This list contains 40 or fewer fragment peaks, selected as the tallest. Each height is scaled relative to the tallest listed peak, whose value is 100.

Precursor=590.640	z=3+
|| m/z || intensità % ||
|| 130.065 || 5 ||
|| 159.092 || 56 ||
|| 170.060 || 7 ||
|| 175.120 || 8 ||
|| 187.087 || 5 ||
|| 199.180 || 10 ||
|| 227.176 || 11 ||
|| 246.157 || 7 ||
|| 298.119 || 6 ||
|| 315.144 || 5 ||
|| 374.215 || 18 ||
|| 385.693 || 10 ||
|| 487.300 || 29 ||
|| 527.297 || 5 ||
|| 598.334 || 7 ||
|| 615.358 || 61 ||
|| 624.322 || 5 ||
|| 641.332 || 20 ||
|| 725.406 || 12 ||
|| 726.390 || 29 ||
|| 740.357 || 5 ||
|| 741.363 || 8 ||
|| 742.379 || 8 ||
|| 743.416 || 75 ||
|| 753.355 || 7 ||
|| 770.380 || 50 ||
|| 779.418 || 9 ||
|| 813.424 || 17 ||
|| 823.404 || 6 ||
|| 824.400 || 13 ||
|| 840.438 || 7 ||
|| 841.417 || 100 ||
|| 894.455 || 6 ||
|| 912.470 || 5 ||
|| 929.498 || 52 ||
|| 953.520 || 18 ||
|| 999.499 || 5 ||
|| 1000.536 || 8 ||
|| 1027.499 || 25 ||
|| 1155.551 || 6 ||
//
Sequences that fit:
1) QREINEAWQQLQAR, secure, 99%
Molecular formula: C75H120N26O24 | Calculated monoisotopic mass: 1768.8969 Da | Share of listed intensity explained: 84% | Bonds covered: 10 of 13 | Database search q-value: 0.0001 | Measured neutral mass: 1768.898 Da | Stretches of unproven order: Q1-I4
Peaks accounted for:
159.092	W immonium
175.120	y1+
246.157	y2+
315.144	int(WQ)
374.215	y3+
385.693	b6++
487.300	y4+
527.297	b4+
598.334	y5-NH3+
615.358	y5+
641.332	b5+
726.390	y6-NH3+
743.416	y6+
753.355	b6-NH3+
770.380	b6+
813.424	a7+
823.404	b7-H2O+
824.400	b7-NH3+
841.417	b7+
912.470	y7-NH3+
929.498	y7+
999.499	a8+
1000.536	y8+
1027.499	b8+
1155.551	b9+

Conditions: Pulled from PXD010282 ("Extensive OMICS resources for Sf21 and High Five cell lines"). Species in the dataset: Spodoptera frugiperda and Trichoplusia ni. Experimental condition: strain: High Five; material: cells; extract: tryptic peptides, high pH reversed-phase prefractionated; method: MaxQuant Andromeda peak list, HCD FTMS. Cleavage enzyme: trypsin. Note that fragments of known charge are reported as if singly charged.